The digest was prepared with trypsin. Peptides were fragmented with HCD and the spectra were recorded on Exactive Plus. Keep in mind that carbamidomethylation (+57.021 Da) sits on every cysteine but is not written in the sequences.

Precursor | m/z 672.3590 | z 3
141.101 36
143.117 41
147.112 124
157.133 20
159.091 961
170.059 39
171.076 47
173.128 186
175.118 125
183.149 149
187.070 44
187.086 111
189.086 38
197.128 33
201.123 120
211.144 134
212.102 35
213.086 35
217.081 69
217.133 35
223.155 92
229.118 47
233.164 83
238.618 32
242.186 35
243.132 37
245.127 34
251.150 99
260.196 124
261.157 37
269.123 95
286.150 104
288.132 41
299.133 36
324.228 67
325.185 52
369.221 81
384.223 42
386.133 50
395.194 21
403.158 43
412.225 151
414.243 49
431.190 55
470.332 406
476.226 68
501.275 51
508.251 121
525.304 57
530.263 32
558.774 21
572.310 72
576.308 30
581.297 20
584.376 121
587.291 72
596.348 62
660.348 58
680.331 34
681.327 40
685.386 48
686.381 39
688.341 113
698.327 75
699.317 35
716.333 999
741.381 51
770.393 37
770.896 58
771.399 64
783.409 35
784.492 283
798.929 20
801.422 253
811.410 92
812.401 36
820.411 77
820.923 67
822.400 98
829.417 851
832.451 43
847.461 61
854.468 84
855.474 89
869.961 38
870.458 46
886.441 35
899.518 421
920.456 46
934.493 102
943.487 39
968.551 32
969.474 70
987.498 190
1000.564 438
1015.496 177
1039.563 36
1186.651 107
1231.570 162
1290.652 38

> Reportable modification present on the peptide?
Modifications to report: none.

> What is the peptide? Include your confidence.
ERPFGEIWTDLSNPLLK 99%

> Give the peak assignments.
| m/z | ion |
|---|---|
| 147.112 | y1 |
| 159.091 | imm W |
| 173.128 | int. LS-CO |
| 183.149 | int. PL-CO |
| 187.070 | int. GE |
| 189.086 | int. TD-CO |
| 201.123 | int. LS |
| 211.144 | int. PL |
| 212.102 | int. NP |
| 217.081 | int. TD |
| 217.133 | int. PF-CO |
| 229.118 | int. DL |
| 242.186 | y2-H2O |
| 243.132 | int. EI |
| 245.127 | int. PF |
| 260.196 | y2 |
| 269.123 | b2-NH3 |
| 286.150 | b2 |
| 288.132 | int. WT |
| 299.133 | int. SNP |
| 324.228 | int. PLL |
| 325.185 | int. NPL |
| 403.158 | int. WTD |
| 431.190 | int. PFGE |
| 470.332 | y4 |
| 508.251 | b8 2+ |
| 530.263 | int. EIWT |
| 558.774 | b9 2+ |
| 584.376 | y5 |
| 587.291 | b5 |
| 688.341 | a6 |
| 698.327 | b6-H2O |
| 716.333 | b6 |
| 784.492 | y7 |
| 801.422 | a7 |
| 811.410 | b7-H2O |
| 829.417 | b7 |
| 899.518 | y8 |
| 987.498 | a8 |
| 1000.564 | y9 |
| 1015.496 | b8 |
| 1186.651 | y10 |
| 1231.570 | b10 |

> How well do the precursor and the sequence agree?
The calculated m/z is 672.3581, so the error is +1.4 ppm.

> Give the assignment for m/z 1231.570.
The peak at m/z 1231.570 is assigned to b10, which represents the first 10 residues (ERPFGEIWTD), charge 1+.

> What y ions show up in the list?
y1, y2, y4, y5, y7, y8, y9 and y10.